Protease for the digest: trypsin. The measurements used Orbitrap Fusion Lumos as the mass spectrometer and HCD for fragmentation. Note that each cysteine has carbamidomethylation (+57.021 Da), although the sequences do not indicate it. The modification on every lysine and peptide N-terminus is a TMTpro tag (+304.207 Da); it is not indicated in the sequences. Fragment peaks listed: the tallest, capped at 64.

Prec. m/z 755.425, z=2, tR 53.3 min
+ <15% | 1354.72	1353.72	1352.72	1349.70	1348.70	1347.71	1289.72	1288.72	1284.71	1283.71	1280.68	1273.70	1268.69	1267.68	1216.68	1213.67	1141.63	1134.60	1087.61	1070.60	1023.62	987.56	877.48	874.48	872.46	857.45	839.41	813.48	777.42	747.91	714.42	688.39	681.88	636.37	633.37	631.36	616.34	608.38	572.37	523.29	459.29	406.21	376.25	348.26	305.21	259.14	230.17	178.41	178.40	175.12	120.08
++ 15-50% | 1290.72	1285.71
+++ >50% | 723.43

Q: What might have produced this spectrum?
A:
- AM[Oxidation]LPGSPLFTR - almost certain, 99%

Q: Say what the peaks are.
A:
| m/z | ion |
|---|---|
| 120.08 | imm(F) |
| 175.12 | y1 |
| 259.14 | y2-NH3 |
| 305.21 | tag ion |
| 348.26 | a1 |
| 376.25 | b1 |
| 406.21 | y3-NH3 |
| 459.29 | b2-CH4SO |
| 523.29 | b2 |
| 572.37 | b3-CH4SO |
| 608.38 | a3 |
| 616.34 | y5-NH3 |
| 633.37 | y5 |
| 636.37 | b3 |
| 723.43 | precursor-CH4SO 2+ |
| 777.42 | y7 |
| 813.48 | b6-CH4SO |
| 857.45 | y8-NH3 |
| 874.48 | y8 |
| 877.48 | b6 |
| 987.56 | y9 |
| 1023.62 | b8-CH4SO |
| 1070.60 | y10-CH4SO |
| 1087.61 | b8 |
| 1134.60 | y10 |
| 1216.68 | b9-H2O |

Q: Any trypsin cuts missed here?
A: Missed cleavages: none.

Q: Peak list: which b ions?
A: b1, b2, b3, b6 and b8.

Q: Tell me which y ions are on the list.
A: y1, y5, y7, y8, y9 and y10.